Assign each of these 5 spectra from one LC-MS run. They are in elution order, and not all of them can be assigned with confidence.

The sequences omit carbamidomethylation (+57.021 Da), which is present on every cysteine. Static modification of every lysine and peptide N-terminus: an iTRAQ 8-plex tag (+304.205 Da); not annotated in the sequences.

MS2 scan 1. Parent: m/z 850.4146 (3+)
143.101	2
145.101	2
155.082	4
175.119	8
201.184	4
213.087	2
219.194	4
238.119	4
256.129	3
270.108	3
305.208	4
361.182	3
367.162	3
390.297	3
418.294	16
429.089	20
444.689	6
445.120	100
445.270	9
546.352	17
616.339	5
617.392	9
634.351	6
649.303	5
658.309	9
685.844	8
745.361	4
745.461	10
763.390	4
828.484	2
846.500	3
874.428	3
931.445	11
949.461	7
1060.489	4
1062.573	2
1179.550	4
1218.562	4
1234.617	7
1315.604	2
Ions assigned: nothing assigned
Candidates: no peptide assigned

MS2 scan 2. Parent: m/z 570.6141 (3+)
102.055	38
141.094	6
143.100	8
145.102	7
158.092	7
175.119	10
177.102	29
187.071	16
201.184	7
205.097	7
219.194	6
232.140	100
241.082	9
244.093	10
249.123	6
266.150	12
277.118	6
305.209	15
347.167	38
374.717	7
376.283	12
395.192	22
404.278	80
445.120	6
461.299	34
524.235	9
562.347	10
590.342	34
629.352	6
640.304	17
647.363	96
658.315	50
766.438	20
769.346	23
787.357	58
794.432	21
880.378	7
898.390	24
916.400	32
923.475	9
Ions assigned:
102.055 → Imm-E
158.092 → y1-NH3
175.119 → y1
177.102 → GF-CO internal
187.071 → GE internal
205.097 → GF internal
232.140 → y2
244.093 → GEG internal
249.123 → FE-CO internal
277.118 → FE internal
305.209 → intact tag
347.167 → y3
376.283 → a1
404.278 → b1
461.299 → b2
562.347 → a3
590.342 → b3
629.352 → b4-H2O
640.304 → y6-H2O
647.363 → b4
658.315 → y6
766.438 → a5
769.346 → y7-H2O
787.357 → y7
794.432 → b5
898.390 → y8-H2O
916.400 → y8
923.475 → b6
Candidates:
* VGEGFEEET[Dehydrated]VDGR (55%)
* VGEGFEEE[Dehydrated]TVDGR (30%)
* anything else (15%)
The fragments leave the site open.
Protein match: Cellular retinoic acid-binding protein 1 (Crabp1, P62966)

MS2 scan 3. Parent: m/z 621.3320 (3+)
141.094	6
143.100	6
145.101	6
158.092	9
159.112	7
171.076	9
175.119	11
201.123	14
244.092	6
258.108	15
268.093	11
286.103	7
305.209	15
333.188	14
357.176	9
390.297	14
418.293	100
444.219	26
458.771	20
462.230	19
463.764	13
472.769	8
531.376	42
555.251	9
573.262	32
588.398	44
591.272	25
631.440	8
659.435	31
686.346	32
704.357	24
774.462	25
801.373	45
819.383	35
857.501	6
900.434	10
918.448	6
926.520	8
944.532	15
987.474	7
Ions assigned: nothing assigned
Candidates: no confident match

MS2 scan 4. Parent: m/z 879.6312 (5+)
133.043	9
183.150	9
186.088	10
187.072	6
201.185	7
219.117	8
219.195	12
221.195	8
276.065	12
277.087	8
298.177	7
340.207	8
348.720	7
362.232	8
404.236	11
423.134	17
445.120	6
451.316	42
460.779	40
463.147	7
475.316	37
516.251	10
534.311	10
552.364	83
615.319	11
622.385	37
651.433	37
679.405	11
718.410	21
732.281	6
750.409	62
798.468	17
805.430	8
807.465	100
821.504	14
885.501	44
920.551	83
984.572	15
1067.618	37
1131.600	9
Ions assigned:
133.043 → Imm-C(cam)
186.088 → GQ internal
187.072 → GE internal
276.065 → CD internal
277.087 → EM[Oxidation] internal
298.177 → PLS internal
362.232 → b1
423.134 → FCD internal
451.316 → y1
463.147 → GEEM[Oxidation] internal
475.316 → b2
552.364 → y2
622.385 → b3
651.433 → y3
679.405 → b4
750.409 → y11²⁺
805.430 → y12-H2O²⁺
807.465 → b5
920.551 → b6
1067.618 → b7
1131.600 → y7
Candidates:
* GLFGQLFCDFGEEM[Oxidation]VLTDSNGEQPLSAM[Dioxidation]VSMVTK (20%)
* GLFGQLFCDFGEEM[Oxidation]VLTDSNGEQPLSAMVSM[Dioxidation]VTK (15%)
* anything else (65%)
The fragments leave the site open.

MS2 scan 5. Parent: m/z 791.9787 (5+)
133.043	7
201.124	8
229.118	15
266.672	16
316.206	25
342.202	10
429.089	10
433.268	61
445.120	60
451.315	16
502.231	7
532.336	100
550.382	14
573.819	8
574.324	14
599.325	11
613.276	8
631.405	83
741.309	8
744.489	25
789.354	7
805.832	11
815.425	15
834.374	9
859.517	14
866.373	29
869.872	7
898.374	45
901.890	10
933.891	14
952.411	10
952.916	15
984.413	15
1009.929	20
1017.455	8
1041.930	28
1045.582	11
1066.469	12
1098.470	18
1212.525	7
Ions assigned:
133.043 → Imm-C(cam)
201.124 → ID-CO internal
229.118 → ID internal
342.202 → LLD internal
433.268 → b1
502.231 → CLLD internal
532.336 → b2
631.405 → b3
741.309 → y11²⁺
744.489 → b4
805.832 → y12²⁺
859.517 → b5
898.374 → y14²⁺
933.891 → y15²⁺
984.413 → y16²⁺
1041.930 → y17²⁺
1045.582 → b7
1098.470 → y18²⁺
1212.525 → y20²⁺
Candidates:
* QVVIDGETCLLDILDTAGQEEYSAMRDQYM[Dioxidation]R (55%)
* QVVIDGETCLLDILDTAGQEEYSAM[Dioxidation]RDQYMR (30%)
* anything else (15%)
The fragments leave the site open.

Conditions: In terms of species, the sample is from Rattus rattus. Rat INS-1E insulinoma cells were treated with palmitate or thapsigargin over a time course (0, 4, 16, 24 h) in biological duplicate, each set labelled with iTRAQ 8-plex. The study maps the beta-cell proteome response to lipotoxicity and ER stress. Experimental condition: material: INS-1E insulinoma cells; strain: INS-1E. Protease: trypsin. How were the spectra acquired? On LTQ Orbitrap Velos, using HCD.